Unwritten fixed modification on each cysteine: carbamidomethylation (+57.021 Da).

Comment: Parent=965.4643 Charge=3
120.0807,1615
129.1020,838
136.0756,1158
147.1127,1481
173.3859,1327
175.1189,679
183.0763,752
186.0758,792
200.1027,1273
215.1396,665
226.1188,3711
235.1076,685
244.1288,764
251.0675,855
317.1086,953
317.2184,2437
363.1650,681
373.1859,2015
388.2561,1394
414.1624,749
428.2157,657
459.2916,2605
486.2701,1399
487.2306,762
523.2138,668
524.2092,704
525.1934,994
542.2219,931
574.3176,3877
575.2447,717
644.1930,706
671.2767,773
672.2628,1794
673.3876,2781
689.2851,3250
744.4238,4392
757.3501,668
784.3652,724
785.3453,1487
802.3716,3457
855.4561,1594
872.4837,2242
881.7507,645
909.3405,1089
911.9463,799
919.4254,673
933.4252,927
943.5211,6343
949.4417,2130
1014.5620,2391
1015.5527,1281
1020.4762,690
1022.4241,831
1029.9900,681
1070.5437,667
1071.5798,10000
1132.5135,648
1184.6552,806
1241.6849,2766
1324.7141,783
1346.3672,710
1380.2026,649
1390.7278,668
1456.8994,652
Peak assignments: y1+ +K 147.11; y3+ +GL 317.22; y4+ +A 388.26; y5+ +A 459.29; y6+ +D 574.32; y7+ +V 673.39; y8+ +A 744.42; y9+ +Q 872.48; y10+ +A 943.52; y11+ +A 1014.56; y12+ +G 1071.58; y13+ +L 1184.66; y14+ +G 1241.68; b3+ +SDN 317.11; b4+ +P 414.16; b5+ +Q 542.22; b6+ +F 689.29; b7+ +I 802.37; b8+ +F 949.44; b9+ +A 1020.48; y1-H2O+ 129.10; y9-NH3+ 855.46; y15-CH4SO+ 1324.71; b5-H2O+ 524.21; b5-NH3+ 525.19; b6-H2O+ 671.28; b6-NH3+ 672.26; b7-H2O+ 784.37; b7-NH3+ 785.35; internal AQ 200.10; internal PQ 226.12; internal PQF 373.19; internal PQFI 486.27; internal NPQF 487.23; immonium F 120.08
Top candidate: SDNPQFIFAQNDEM[Oxidation]GLGAAQAVDAAGLK - probable
Mass error: +5.5 ppm; Matched intensity: 77%; Bond coverage: 20 of 27; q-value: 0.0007; Neutral mass: 2893.371 Da

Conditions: Conditions of this sample: organism: human gut microbiota; material: fecal microbes (stool). The proteins underwent trypsin digestion. Mass spectrometer Orbitrap Fusion, fragmentation HCD.